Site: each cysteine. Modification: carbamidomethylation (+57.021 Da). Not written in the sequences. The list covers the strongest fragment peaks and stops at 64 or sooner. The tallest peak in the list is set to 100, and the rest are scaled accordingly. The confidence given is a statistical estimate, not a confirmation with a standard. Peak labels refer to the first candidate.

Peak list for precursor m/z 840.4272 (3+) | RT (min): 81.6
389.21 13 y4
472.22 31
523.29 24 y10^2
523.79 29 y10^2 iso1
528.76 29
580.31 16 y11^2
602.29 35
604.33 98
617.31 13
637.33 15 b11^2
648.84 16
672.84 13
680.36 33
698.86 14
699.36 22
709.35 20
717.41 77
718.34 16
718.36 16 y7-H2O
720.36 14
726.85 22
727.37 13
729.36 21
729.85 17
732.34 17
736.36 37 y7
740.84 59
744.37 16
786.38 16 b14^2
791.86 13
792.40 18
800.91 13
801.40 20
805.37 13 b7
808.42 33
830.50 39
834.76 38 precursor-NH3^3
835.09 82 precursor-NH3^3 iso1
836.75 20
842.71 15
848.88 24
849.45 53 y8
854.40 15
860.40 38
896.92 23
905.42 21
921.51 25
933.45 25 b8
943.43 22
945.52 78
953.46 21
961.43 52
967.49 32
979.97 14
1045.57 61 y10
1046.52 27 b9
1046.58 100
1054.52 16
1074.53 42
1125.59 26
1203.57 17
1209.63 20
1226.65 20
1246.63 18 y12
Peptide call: KSMTLEDQIVQSNPVLEAFGNAK (fairly high, 90%)
Mods: none
Formula: C109H179N29O37S
Theoretical neutral mass: 2518.2737 Da
Explained intensity: 26%
Cleavages seen: 10 of 22
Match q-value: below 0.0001
Measured neutral mass: 2518.260 Da
Order not shown by the fragments: K1-D7, V10-Q11, E17-F19, G20-K23

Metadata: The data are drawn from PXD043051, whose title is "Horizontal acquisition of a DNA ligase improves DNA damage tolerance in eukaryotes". Species sampled: Adineta vaga. Recorded for this sample: material: whole animal soluble protein extract. Enzymatic digestion was performed using trypsin. The instrument in this experiment was timsTOF Pro.